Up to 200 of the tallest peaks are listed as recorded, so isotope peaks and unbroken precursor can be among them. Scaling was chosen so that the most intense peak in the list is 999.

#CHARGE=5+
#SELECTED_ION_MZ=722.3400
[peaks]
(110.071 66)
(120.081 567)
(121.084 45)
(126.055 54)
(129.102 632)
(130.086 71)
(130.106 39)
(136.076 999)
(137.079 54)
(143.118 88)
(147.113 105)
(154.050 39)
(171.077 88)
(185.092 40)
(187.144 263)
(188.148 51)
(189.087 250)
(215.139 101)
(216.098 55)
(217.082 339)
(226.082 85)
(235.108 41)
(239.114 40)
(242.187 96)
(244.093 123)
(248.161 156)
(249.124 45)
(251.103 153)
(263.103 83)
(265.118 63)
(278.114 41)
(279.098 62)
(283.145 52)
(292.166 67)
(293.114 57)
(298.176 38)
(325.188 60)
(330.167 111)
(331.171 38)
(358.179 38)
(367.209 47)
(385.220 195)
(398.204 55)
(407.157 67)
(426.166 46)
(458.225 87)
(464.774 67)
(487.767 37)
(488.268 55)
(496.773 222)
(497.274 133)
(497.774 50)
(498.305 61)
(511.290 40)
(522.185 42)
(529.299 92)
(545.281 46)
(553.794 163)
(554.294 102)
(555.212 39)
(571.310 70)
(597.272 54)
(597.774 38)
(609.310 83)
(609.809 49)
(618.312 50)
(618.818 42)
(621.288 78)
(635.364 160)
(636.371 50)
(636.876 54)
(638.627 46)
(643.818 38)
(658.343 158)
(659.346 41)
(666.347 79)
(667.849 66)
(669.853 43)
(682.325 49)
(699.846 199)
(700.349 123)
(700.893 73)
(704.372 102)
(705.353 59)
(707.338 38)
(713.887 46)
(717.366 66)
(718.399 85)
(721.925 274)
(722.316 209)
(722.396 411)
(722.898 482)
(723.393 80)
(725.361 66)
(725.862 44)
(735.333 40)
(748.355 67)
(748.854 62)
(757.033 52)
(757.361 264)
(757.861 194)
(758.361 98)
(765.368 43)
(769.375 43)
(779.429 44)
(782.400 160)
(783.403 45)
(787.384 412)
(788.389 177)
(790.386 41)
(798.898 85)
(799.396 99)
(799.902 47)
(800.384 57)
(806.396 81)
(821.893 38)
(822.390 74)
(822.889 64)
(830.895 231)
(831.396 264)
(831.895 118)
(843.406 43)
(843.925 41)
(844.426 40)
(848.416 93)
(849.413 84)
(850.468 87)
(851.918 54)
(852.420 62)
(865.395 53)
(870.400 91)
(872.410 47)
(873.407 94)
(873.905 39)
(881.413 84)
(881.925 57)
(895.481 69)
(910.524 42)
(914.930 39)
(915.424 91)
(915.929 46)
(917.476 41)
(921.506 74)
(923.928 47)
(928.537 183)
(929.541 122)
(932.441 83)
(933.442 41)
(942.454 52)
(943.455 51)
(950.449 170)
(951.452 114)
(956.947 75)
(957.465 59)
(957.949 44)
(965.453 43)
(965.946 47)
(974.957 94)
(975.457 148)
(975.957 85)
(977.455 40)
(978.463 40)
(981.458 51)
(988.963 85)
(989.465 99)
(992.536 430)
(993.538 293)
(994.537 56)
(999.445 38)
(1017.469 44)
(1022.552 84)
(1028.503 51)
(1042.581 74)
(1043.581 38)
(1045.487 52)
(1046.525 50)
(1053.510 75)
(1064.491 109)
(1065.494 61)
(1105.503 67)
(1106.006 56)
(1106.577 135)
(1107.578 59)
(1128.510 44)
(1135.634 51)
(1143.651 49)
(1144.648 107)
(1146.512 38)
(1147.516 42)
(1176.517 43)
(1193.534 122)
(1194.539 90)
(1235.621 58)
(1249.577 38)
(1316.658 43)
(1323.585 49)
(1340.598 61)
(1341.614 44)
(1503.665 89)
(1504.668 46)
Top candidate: SEIKAEEYNEFYKNTTFDYENPLM(ox)HIHTK, probability 99%
Elemental formula: C162H235N39O53S
Calculated monoisotopic mass: 3606.6613 Da
Mass error: +0.6 ppm
Explained intensity: 70%
Residues whose order the peaks leave open: S1-E2, K4-A5
What each peak is:
H immonium: 110.071
F immonium: 120.081
F immonium 13C: 121.084
y_1-H2O: 129.102
y_1-NH3: 130.086
y_1-H2O 13C: 130.106
Y immonium: 136.076
Y immonium 13C: 137.079
y_1: 147.113
a_2: 189.087
int NT: 216.098
b_2: 217.082
int NE-H2O: 226.082
int FD-CO: 235.108
int HT: 239.114
int IK: 242.187
int NE: 244.093
y_2: 248.161
int TF: 249.124
int DY-CO: 251.103
int FD: 263.103
int EY-CO: 265.118
int YN: 278.114
int DY: 279.098
int YK: 292.166
int EY: 293.114
int NPL: 325.188
b_3: 330.167
b_3 13C: 331.171
int PLM(ox): 358.179
y_3-H2O: 367.209
y_3: 385.220
int EYN: 407.157
int FDY: 426.166
int KAEE: 458.225
y_8-CH4SO(2+): 464.774
y_8-H2O(2+): 487.767
y_8(2+): 496.773
y_8(2+) 13C: 497.274
y_8(2+) 13C2: 497.774
y_4: 498.305
b_5-H2O: 511.290
int DYEN: 522.185
b_5: 529.299
y_9-NH3(2+): 545.281
y_9(2+): 553.794
y_9(2+) 13C: 554.294
int FDYE: 555.212
b_10(2+): 597.272
b_10(2+) 13C: 597.774
y_10-H2O(2+): 609.310
y_10-H2O(2+) 13C: 609.809
y_10(2+): 618.312
y_10(2+) 13C: 618.818
y_5: 635.364
y_5 13C: 636.371
b_6: 658.343
b_6 13C: 659.346
y_11-CH4SO(2+): 667.849
y_11(2+): 699.846
y_11(2+) 13C: 700.349
y_6-CH4SO: 718.399
y_12-CH4SO(2+): 725.361
y_12-CH4SO(2+) 13C: 725.862
y_12-H2O(2+): 748.355
y_12-H2O(2+) 13C: 748.854
y_12(2+): 757.361
y_12(2+) 13C: 757.861
y_12(2+) 13C2: 758.361
y_6-NH3: 765.368
b_7-H2O: 769.375
y_6: 782.400
y_6 13C: 783.403
b_7: 787.384
b_7 13C: 788.389
y_13-CH4SO(2+): 798.898
y_13-CH4SO(2+) 13C: 799.396
y_13-CH4SO(2+) 13C2: 799.902
y_13-H2O(2+): 821.893
y_13-H2O(2+) 13C: 822.390
y_13-H2O(2+) 13C2: 822.889
y_13(2+): 830.895
y_13(2+) 13C: 831.396
y_13(2+) 13C2: 831.895
y_14-CH4SO(2+): 849.413
y_14-H2O(2+): 872.410
b_14(2+): 873.407
b_14(2+) 13C: 873.905
y_14(2+): 881.413
y_14(2+) 13C: 881.925
y_7: 895.481
b_15-H2O(2+): 914.930
b_15-NH3(2+): 915.424
b_15-NH3(2+) 13C: 915.929
b_15(2+): 923.928
y_8-CH4SO: 928.537
y_8-CH4SO 13C: 929.541
b_8-H2O: 932.441
b_8-H2O 13C: 933.442
b_8: 950.449
b_8 13C: 951.452
b_16-H2O(2+): 965.453
b_16-H2O(2+) 13C: 965.946
y_16(2+): 988.963
y_16(2+) 13C: 989.465
y_8: 992.536
y_8 13C: 993.538
y_8 13C2: 994.537
y_9-CH4SO: 1042.581
y_9-CH4SO 13C: 1043.581
b_9: 1064.491
b_9 13C: 1065.494
b_18(2+): 1105.503
b_18(2+) 13C: 1106.006
y_9: 1106.577
y_9 13C: 1107.578
b_10-NH3: 1176.517
b_10: 1193.534
b_10 13C: 1194.539
y_10: 1235.621
b_11-NH3: 1323.585
b_11: 1340.598
b_11 13C: 1341.614
b_12: 1503.665
b_12 13C: 1504.668

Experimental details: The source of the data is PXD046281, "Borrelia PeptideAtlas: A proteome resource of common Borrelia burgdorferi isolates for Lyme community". Taxonomy: Borreliella burgdorferi. Conditions of this sample: run type: fraction series; strain: B31-5A4; extract: total proteome, high pH reversed-phase fractionation; fraction: fraction 4.